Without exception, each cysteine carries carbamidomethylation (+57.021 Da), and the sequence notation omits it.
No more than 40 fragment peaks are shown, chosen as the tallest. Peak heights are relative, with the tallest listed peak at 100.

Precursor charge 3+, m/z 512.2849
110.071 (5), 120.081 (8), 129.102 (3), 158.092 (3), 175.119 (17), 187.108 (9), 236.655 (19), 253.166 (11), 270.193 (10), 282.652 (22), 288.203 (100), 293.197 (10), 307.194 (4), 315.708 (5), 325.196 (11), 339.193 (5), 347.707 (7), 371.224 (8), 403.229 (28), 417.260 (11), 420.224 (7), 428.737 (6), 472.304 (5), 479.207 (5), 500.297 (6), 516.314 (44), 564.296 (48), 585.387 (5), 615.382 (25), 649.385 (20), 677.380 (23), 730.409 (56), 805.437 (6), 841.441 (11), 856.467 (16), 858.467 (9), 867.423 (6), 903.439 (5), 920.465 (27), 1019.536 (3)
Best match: IRFM[Oxidation]LQDVIDLR (50%); else IRFM[Oxidation]LQDVLDLR (50%)
Neutral mass: 1533.833 Da
Ion assignments for the leading candidate: 175.119 [y1], 288.203 [y2], 403.229 [y3], 516.314 [y4], 615.382 [y5], 730.409 [y6], 858.467 [y7], 270.193 [b2], 417.260 [b3], 564.296 [b4], 282.652 [b4^2], 677.380 [b5], 339.193 [b5^2], 805.437 [b6], 920.465 [b7], 1019.536 [b8], 158.092 [y1-17], 841.441 [y7-17], 253.166 [b2-17], 500.297 [b4-64], 856.467 [b7-64], 903.439 [b7-17], 649.385 [a5], 120.081 [immonium F]

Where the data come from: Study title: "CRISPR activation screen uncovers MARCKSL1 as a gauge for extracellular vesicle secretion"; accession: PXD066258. The sample derives from Homo sapiens. The digestion used trypsin. Fragmentation = HCD.